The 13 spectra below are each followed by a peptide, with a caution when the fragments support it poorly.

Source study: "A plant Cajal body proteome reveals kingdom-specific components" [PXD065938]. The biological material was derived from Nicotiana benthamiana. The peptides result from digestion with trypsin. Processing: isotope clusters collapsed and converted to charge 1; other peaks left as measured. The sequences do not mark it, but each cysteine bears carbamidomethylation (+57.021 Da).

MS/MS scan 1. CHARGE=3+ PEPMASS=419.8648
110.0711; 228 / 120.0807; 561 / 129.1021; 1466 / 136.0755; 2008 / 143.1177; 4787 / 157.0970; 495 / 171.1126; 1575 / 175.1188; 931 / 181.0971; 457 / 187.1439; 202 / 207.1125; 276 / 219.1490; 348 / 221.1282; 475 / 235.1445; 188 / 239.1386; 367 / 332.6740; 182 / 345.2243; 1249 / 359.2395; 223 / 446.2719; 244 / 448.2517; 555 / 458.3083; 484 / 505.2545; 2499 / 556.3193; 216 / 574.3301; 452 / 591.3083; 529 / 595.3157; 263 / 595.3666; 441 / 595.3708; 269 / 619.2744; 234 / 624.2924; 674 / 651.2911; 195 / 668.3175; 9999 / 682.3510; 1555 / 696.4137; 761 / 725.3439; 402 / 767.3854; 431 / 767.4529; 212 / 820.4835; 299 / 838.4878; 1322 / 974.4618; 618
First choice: QPNAEVCFHR 60%
Annotation: 175.12 [y1]; 120.08 [imm(F)]; 619.27 [y4]; 110.07 [imm(H)]

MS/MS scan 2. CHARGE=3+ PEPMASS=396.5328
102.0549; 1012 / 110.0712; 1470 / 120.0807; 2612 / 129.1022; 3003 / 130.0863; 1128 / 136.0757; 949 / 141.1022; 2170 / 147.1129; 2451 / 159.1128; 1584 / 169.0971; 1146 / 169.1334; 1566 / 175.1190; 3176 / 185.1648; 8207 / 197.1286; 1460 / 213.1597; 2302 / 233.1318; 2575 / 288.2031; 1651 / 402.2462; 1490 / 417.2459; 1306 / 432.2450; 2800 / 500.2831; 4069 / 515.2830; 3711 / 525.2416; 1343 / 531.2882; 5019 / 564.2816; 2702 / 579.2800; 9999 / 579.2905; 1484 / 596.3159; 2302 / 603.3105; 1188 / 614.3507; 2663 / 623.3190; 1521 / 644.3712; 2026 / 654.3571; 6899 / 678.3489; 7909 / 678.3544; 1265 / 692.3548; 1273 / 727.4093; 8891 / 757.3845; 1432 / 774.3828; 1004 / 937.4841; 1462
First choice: SVHNSVM(+15.99)ELR 90%
Molecular formula: C48H82N16O17S
Explained intensity: 19%
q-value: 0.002
Annotation: 500.28 [y4-CH4SO]; 175.12 [y1]; 564.28 [y4]; 288.20 [y2]; 159.11 [a2]; 110.07 [imm(H)]; 937.48 [y8-CH4SO]; 525.24 [b5]; 417.25 [y3]; 169.10 [b2-H2O]; 102.05 [imm(E)]

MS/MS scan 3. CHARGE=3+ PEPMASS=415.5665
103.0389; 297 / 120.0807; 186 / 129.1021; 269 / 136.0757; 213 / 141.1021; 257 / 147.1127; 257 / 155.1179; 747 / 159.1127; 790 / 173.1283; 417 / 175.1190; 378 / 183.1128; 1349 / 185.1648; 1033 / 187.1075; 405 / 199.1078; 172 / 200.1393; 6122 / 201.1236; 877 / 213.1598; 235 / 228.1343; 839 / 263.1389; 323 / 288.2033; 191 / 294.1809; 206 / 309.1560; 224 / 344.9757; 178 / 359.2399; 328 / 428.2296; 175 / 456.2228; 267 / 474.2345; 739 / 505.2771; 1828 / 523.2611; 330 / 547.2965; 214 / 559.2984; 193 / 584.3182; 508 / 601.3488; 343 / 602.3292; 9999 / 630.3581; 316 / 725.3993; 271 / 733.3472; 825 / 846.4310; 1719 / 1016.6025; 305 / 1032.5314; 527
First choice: VISVLGDEEKR 90%
Molecular formula: C53H93N15O19
Explained intensity: 14%
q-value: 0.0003
Annotation: 846.43 [y7]; 185.16 [a2]; 733.35 [y6]; 1032.53 [y9]; 175.12 [y1]; 213.16 [b2]

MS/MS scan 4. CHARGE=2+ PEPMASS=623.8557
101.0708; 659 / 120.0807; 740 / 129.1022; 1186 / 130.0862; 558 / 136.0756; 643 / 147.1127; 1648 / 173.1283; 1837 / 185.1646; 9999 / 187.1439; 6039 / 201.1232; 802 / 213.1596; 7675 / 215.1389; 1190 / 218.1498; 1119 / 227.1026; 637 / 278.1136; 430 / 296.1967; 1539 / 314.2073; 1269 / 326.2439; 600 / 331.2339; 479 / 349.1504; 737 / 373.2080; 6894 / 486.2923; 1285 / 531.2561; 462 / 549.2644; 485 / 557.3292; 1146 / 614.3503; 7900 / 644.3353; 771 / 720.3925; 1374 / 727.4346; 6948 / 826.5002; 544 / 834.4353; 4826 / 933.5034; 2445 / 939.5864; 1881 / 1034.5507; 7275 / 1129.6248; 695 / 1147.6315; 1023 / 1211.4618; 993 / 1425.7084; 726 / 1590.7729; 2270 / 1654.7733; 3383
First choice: VLTVNYALPEK 99%
Molecular formula: C58H95N13O17
Explained intensity: 68%
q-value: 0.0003
Annotation: 185.16 [a2]; 213.16 [b2]; 1034.55 [y9]; 373.21 [y3]; 187.14 [internal-LT-CO]; 834.44 [y7]; 933.50 [y8]; 173.13 [internal-TV-CO]; 147.11 [y1]; 296.20 [b3-H2O]; 720.39 [y6]; 486.29 [y4]; 314.21 [b3]; 215.14 [internal-LT]; 129.10 [y1-H2O]; 557.33 [y5]; 1147.63 [y10]; 201.12 [internal-TV]; 349.15 [internal-NYA]; 1129.62 [y10-H2O]; 136.08 [imm(Y)]; 227.10 [internal-PE]; 130.09 [y1-NH3]; 278.11 [internal-NY]

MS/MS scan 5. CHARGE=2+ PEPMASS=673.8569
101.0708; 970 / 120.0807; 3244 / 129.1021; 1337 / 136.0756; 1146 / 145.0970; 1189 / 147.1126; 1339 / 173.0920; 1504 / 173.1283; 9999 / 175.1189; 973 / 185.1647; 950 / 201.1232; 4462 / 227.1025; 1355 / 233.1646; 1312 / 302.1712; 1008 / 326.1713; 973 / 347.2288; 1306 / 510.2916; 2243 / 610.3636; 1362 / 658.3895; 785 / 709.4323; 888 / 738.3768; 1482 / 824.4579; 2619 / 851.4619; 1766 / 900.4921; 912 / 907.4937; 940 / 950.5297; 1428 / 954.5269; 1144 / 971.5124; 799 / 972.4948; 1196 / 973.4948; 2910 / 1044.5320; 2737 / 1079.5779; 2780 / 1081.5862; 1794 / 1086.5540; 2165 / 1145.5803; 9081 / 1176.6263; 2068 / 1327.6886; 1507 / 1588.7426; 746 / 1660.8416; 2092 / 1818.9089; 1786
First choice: FLDANQALEVAR 90%
Molecular formula: C59H95N17O19
Explained intensity: 13%
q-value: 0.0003
Annotation: 120.08 [imm(F)]; 1086.55 [y10]; 233.16 [a2]; 175.12 [y1]; 101.07 [imm(Q)]; 900.49 [y8]; 658.39 [y6]

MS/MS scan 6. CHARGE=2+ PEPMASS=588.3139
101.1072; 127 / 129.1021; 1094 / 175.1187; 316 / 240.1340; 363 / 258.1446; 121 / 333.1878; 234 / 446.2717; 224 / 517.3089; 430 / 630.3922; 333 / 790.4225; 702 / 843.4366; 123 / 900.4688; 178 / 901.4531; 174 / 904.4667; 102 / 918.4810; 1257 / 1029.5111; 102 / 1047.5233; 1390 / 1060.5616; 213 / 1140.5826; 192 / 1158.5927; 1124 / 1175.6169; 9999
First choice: KEQCLALGTR 99%
Molecular formula: C48H86N16O16S
Explained intensity: 85%
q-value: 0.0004
Annotation: 1175.62 [parent]; 1047.52 [y9]; 918.48 [y8]; 790.42 [y7]; 517.31 [y5]; 240.13 [b2-H2O]; 630.39 [y6]; 175.12 [y1]; 333.19 [y3]; 446.27 [y4]; 901.45 [y8-NH3]; 101.11 [a1]; 843.44 [b7]; 258.14 [b2]; 1029.51 [y9-H2O]

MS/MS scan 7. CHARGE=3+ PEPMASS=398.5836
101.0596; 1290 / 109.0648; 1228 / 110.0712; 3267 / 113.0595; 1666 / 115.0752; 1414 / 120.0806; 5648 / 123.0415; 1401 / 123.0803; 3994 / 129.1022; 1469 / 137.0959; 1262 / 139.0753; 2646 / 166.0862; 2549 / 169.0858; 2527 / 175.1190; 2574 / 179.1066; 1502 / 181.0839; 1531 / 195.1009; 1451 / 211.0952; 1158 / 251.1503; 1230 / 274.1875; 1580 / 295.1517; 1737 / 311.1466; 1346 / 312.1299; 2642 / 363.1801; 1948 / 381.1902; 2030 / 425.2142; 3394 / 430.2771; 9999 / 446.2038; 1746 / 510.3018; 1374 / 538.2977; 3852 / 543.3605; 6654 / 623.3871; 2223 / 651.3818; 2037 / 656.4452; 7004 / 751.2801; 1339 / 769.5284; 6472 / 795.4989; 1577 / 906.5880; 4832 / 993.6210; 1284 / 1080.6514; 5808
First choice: LSSHLLLGVVR 99%
Molecular formula: C54H96N16O14
Explained intensity: 60%
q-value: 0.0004
Annotation: 430.28 [y4]; 656.45 [y6]; 543.36 [y5]; 769.53 [y7]; 1080.65 [y10]; 906.59 [y8]; 538.30 [b5]; 425.21 [b4]; 110.07 [imm(H)]; 312.13 [internal-SSH]; 175.12 [y1]; 623.39 [a6]; 651.38 [b6]; 274.19 [y2]; 510.30 [a5]; 993.62 [y9]; 251.15 [internal-HL]

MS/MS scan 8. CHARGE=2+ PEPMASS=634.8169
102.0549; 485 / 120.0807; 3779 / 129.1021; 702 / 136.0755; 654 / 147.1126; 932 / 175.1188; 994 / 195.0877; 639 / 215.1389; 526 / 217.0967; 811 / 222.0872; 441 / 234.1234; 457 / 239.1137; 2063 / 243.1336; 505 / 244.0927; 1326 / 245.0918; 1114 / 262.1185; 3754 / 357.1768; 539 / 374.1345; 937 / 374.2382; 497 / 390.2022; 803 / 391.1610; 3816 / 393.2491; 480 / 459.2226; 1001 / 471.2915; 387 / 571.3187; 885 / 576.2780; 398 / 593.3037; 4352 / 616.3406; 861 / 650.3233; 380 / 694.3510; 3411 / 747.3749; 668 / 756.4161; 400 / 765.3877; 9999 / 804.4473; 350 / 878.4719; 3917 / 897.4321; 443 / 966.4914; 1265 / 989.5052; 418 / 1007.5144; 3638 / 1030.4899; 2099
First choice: FNEIATPASYR 99%
Molecular formula: C57H85N15O18
Explained intensity: 75%
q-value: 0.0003
From protein: Nuclear pore complex protein ELYSa (NbELYSa, W6JJ86)
Position in protein: 790-800
Annotation: 765.39 [y7]; 593.30 [y5]; 878.47 [y8]; 391.16 [b3]; 120.08 [imm(F)]; 262.12 [b2]; 1007.51 [y9]; 694.35 [y6]; 244.09 [internal-NE]; 245.09 [b2-NH3]; 175.12 [y1]; 374.13 [b3-NH3]; 747.37 [y7-H2O]; 136.08 [imm(Y)]; 357.18 [internal-NEI]; 215.14 [internal-EI-CO]; 243.13 [internal-EI]; 102.05 [imm(E)]; 234.12 [a2]; 989.51 [y9-H2O]; 576.28 [y5-NH3]

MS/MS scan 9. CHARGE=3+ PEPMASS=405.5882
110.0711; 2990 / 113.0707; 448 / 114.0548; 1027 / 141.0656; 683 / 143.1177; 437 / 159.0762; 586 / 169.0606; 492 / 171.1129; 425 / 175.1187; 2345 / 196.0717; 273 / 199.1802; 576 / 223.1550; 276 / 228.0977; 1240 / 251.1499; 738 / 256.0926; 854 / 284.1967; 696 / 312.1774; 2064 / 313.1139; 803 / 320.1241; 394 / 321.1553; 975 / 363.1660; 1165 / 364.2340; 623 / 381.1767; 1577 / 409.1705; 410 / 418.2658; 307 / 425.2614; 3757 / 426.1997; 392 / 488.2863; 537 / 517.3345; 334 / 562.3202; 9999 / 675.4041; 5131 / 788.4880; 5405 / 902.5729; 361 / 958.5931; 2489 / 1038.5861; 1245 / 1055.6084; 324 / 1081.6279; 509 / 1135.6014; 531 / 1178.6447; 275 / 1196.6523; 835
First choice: KVPYPLVISAK 90%
Molecular formula: C59H99N13O14
Explained intensity: 3%
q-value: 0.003
Annotation: 364.23 [y7(2+)]; 488.29 [b4]; 517.33 [y5]; 418.27 [y4]

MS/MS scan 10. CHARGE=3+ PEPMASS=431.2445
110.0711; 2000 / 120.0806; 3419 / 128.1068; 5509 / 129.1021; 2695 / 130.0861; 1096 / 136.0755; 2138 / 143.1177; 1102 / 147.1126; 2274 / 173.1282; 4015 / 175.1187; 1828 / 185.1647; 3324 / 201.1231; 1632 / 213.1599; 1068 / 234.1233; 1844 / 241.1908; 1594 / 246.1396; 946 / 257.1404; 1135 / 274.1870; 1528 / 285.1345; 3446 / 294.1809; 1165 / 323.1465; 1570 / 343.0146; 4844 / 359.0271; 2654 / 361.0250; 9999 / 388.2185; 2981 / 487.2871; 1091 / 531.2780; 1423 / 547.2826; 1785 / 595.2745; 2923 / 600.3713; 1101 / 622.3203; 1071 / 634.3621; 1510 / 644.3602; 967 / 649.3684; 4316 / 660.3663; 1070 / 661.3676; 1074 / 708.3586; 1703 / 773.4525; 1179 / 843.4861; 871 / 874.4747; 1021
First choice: HANPVLLSADVR 90%
Molecular formula: C56H94N18O17
Explained intensity: 12%
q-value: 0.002
Annotation: 110.07 [imm(H)]; 175.12 [y1]; 547.28 [y5]; 323.15 [b3]; 274.19 [y2]; 773.45 [y7]; 660.37 [y6]

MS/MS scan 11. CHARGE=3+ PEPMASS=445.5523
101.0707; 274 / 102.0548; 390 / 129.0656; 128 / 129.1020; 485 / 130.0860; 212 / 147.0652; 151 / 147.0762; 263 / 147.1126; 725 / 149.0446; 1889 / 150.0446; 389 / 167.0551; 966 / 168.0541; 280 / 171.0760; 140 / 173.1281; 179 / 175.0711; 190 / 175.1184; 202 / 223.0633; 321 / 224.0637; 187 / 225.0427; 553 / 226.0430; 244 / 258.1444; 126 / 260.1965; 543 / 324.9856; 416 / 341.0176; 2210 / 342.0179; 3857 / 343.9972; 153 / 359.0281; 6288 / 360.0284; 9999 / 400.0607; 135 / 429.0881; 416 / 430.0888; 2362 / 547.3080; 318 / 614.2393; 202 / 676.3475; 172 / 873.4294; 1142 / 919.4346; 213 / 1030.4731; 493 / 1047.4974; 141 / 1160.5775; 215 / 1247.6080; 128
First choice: SSLQEQEEEKK 90%
Molecular formula: C54H91N15O24
Explained intensity: 10%
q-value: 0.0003
Annotation: 147.11 [y1]; 1030.47 [y8-NH3]; 129.10 [y1-H2O]; 102.05 [imm(E)]; 101.07 [imm(Q)]; 147.08 [a2]; 1160.58 [y9]; 919.43 [y7]; 130.09 [y1-NH3]; 175.07 [b2]; 1047.50 [y8]; 1247.61 [y10]; 258.14 [y4-H2O(2+)]

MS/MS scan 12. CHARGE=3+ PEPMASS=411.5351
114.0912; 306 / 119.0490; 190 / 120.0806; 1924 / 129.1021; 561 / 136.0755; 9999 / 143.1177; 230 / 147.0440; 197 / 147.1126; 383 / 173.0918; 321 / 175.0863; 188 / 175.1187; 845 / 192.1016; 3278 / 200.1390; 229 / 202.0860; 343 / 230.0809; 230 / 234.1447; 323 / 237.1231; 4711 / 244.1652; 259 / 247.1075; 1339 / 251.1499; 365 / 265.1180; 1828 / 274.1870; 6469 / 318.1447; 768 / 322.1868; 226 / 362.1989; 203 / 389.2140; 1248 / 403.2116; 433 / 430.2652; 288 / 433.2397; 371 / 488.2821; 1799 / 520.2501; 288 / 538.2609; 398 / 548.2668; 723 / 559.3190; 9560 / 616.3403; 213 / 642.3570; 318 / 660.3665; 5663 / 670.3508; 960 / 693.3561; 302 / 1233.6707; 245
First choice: LHASEFDAQSK 90%
Molecular formula: C53H81N15O19
Explained intensity: 10%
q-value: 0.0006
Annotation: 120.08 [imm(F)]; 548.27 [y5]; 129.10 [y1-H2O]; 538.26 [b5]; 147.11 [y1]; 433.24 [y4]; 251.15 [b2]; 234.14 [y2]; 173.09 [y3-NH3(2+)]; 520.25 [b5-H2O]; 322.19 [b3]; 362.20 [y3]

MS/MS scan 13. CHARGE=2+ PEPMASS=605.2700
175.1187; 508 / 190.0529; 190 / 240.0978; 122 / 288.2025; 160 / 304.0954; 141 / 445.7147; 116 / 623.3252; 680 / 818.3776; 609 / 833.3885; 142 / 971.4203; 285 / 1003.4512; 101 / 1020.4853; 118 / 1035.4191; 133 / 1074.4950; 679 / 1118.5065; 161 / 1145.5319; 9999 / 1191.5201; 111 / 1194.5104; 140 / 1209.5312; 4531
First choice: (+42.01)-M(+15.99)NAPDRYER 90%
Molecular formula: C49H76N16O18S
Explained intensity: 39%
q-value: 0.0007
Annotation: 1209.53 [parent]; 623.33 [y4]; 818.38 [y6-NH3]; 175.12 [y1]; 971.42 [b8-CH4SO]; 190.05 [b1]; 304.10 [b2]; 1035.42 [b8]; 240.10 [b2-CH4SO]; 1020.49 [y8]; 1003.45 [y8-NH3]